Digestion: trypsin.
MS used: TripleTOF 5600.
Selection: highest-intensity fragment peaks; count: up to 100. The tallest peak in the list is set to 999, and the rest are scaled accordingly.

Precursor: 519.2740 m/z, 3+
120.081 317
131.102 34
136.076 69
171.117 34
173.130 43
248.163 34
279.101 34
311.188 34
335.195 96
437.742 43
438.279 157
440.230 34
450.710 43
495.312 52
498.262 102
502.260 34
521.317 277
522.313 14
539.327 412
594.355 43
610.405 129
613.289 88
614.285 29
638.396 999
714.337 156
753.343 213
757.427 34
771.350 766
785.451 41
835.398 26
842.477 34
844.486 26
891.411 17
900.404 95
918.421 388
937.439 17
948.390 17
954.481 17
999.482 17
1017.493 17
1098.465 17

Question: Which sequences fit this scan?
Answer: RPALTVFGTDYSTK (prob. 0.99)

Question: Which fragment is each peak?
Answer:
y2 +TK: 248.163
y3 +S: 335.195
y4 +Y: 498.262
y5 +D: 613.289
y6 +T: 714.337
y7 +G: 771.350
y8 +F: 918.421
y9 +V: 1017.493
b4: 438.279
b5 +T: 539.327
b6 +V: 638.396
b7 +F: 785.451
b8 +G: 842.477
y7-H2O: 753.343
y8-H2O: 900.404
y8-H2O++: 450.710
y9-H2O: 999.482
b5-H2O: 521.317
b5-NH3: 522.313
b6-NH3++: 311.188
a6: 610.405
immonium F: 120.081
immonium Y: 136.076